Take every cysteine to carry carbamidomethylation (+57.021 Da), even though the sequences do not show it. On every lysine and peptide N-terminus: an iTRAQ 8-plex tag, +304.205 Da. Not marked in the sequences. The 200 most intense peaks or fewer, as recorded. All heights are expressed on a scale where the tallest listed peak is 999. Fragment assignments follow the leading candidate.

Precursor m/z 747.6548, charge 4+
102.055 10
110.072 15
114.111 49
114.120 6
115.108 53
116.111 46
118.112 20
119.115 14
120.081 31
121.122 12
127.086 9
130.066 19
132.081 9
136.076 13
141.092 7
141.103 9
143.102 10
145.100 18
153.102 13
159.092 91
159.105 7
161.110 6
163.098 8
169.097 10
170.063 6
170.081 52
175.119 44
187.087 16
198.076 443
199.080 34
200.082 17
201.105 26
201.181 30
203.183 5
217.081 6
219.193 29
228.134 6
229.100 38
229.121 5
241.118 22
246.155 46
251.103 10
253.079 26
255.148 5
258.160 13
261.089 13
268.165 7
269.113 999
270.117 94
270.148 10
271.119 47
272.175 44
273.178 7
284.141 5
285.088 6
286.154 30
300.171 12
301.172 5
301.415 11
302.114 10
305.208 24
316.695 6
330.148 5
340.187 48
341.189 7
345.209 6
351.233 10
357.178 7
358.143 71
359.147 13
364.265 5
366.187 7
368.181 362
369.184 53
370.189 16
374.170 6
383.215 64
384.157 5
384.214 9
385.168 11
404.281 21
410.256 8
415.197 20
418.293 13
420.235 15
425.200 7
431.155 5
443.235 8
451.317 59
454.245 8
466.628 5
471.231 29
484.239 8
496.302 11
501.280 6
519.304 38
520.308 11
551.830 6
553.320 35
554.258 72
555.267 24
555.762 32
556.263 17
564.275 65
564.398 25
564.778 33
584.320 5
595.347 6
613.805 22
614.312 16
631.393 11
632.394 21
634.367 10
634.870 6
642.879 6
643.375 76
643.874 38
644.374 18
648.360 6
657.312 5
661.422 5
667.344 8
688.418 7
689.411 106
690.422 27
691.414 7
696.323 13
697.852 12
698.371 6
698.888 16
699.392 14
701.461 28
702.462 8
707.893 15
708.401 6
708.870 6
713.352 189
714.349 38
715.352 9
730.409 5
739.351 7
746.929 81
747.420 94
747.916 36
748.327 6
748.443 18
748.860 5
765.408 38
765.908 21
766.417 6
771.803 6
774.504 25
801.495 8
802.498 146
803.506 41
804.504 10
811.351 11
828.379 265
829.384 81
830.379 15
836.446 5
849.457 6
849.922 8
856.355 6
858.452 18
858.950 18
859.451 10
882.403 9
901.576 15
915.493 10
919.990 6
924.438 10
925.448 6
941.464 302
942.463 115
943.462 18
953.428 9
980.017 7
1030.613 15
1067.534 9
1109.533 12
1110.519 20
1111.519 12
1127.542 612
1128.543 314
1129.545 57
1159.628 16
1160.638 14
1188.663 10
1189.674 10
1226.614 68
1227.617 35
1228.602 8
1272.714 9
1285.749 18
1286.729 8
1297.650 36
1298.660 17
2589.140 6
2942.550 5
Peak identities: 451.317: y(1) +K | 564.398: y(2) +L | 701.461: y(3) +H | 351.233: y(3)++ | 901.576: y(5) +VT | 1030.613: y(6) +E | 1285.749: y(9) +PSA | 643.375: y(9)++ | 707.893: y(10)++ +E | 765.408: y(11)++ +D | 858.452: y(12)++ +W | 404.281: b(1) +V | 519.304: b(2) +D | 632.394: b(3) +L | 689.411: b(4) +G | 802.498: b(5) +I | 1159.628: b(8) +PME | 1272.714: b(9) +L | 634.367: y(9)-H2O++ | 698.888: y(10)-H2O++ | 849.922: y(12)-NH3++ | 661.422: a(4) | 774.504: a(5) | 102.055: immonium E | 110.072: immonium H | 159.092: immonium W | 114.111: reporter | 114.120: reporter | 115.108: reporter | 116.111: reporter | 118.112: reporter | 119.115: reporter | 121.122: reporter | 520.308: b(2) M+1 | 634.870: y(9)-H2O++ M+1 | 643.874: y(9)++ M+1 | 644.374: y(9)++ M+2 | 699.392: y(10)-H2O++ M+1 | 702.462: y(3) M+1 | 765.908: y(11)++ M+1 | 766.417: y(11)++ M+2 | 803.506: b(5) M+1 | 804.504: b(5) M+2 | 858.950: y(12)++ M+1 | 859.451: y(12)++ M+2 | 1160.638: b(8) M+1
Proposed peptide: VDLGIPMELWDEPSAEVTHLK (90%)
Modified residues: only the fixed ones; Error: -1.1 ppm; Intensity explained: 17%; Bonds covered: 15 of 20; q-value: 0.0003; Organism: Penaeus vannamei; Precursor neutral mass: 2986.590 Da; Residues the ladder does not order: P6-E8, P13-A15, V17-T18

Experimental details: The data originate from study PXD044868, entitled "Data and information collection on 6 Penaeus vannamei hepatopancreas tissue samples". This one is from Penaeus vannamei. Digestion protease: trypsin. What were the spectra measured on? Q Exactive HF.